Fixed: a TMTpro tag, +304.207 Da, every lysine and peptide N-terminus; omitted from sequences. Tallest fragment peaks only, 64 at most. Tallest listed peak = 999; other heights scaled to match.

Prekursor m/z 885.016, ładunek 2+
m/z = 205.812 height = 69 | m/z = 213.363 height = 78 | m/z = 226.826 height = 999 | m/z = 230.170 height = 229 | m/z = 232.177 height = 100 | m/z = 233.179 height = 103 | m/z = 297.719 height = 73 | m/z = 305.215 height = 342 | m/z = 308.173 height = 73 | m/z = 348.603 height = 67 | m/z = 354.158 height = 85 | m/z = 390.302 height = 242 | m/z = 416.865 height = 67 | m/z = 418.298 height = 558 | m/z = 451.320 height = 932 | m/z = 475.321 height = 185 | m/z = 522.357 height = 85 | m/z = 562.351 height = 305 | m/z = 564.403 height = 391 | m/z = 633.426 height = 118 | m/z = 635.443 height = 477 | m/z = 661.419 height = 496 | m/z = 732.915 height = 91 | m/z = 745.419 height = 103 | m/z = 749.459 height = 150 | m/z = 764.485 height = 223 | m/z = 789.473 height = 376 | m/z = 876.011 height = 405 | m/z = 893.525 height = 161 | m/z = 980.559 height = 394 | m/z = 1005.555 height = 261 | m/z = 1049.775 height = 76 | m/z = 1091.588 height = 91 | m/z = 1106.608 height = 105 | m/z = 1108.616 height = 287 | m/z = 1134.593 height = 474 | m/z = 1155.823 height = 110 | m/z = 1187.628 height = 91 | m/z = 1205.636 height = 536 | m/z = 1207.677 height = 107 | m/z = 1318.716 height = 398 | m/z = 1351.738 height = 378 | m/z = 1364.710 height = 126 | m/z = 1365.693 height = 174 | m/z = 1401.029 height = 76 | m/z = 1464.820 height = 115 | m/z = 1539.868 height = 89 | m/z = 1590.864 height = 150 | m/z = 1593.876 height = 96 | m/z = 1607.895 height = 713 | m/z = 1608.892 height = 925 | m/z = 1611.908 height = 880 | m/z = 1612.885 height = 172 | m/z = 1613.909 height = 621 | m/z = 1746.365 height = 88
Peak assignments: 451.320 is y1 | 564.403 is y2 | 635.443 is y3 | 764.485 is y4 | 893.525 is y5 | 980.559 is y6 | 1108.616 is y7 | 1207.677 is y8 | 1351.738 is y10 | 418.298 is b1 | 475.321 is b2 | 562.351 is b3 | 661.419 is b4 | 789.473 is b5 | 1005.555 is b7 | 1134.593 is b8 | 1205.636 is b9 | 1318.716 is b10 | 1091.588 is y7-NH3 | 1187.628 is b9-H2O | 390.302 is a1 | 633.426 is a4 | 1106.608 is a8 | 876.011 is precursor-H2O++ | 305.215 is whole tag
Likeliest peptide: LGSVQSEEAIK, very strong, 99%
Modified residues: only the fixed ones
Formula: C65[13C]14H135N15[15N]4O25
Calculated mass: 1768.0228 Da
Share of listed intensity explained: 55%
Protein match: Uncharacterized protein (Bd0164, Q6MRC4)
Taxon: Bdellovibrio bacteriovorus

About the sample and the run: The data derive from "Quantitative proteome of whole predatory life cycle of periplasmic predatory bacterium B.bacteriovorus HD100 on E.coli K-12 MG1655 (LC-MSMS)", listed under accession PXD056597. The sample was taken from Bdellovibrio bacteriovorus HD100. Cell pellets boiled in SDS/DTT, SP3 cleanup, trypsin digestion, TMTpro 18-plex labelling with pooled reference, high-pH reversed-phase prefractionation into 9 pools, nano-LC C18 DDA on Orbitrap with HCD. Recorded for this sample: strain: HD100 and K-12 MG1655; material: cell pellet; genotype: wild type; medium: Ca/HEPES buffer. Proteolysis was carried out with trypsin. Instrument for these spectra: Orbitrap Fusion Lumos.